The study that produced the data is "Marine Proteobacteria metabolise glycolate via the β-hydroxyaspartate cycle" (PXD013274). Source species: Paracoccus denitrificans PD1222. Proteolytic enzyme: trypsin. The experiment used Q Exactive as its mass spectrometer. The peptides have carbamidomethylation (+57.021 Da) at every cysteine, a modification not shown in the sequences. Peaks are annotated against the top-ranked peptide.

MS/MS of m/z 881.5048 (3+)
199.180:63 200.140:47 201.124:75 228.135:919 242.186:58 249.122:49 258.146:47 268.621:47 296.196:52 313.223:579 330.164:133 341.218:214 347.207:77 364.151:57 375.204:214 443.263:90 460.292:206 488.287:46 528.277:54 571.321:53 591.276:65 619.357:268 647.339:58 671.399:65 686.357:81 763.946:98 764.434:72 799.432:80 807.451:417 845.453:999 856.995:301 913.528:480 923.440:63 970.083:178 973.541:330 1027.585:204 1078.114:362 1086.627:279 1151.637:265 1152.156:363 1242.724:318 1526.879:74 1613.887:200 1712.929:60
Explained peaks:
619.357 y5
845.453 y7
973.541 y8
1086.627 y9
1242.724 y11
671.399 y12^2
1526.879 y14
763.946 y14^2
1613.887 y15
807.451 y15^2
856.995 y16^2
913.528 y17^2
970.083 y18^2
1027.585 y19^2
1078.114 y20^2
1151.637 y21^2
228.135 b3
341.218 b4
488.287 b5
571.321 b6-H2O
686.357 b7-H2O
799.432 b8-H2O
200.140 a3
313.223 a4
460.292 a5
242.186 int(LK)
249.122 int(FT)
330.164 int(TDI)
364.151 int(FTD)
375.204 int(GGLF)
Likeliest peptide: LGGLFTDILVSGQVGVLKPEPAIYR, 0.99
Elemental formula: C123H200N30O34 | Calculated monoisotopic mass: 2641.4843 Da | Bonds covered: 15 of 24 | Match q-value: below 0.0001 | Taxon: Paracoccus denitrificans | Measured neutral mass: 2641.493 Da | Order not shown by the fragments: L1-G3, G12-Q13, G15-V16, P19-E20, P21-R25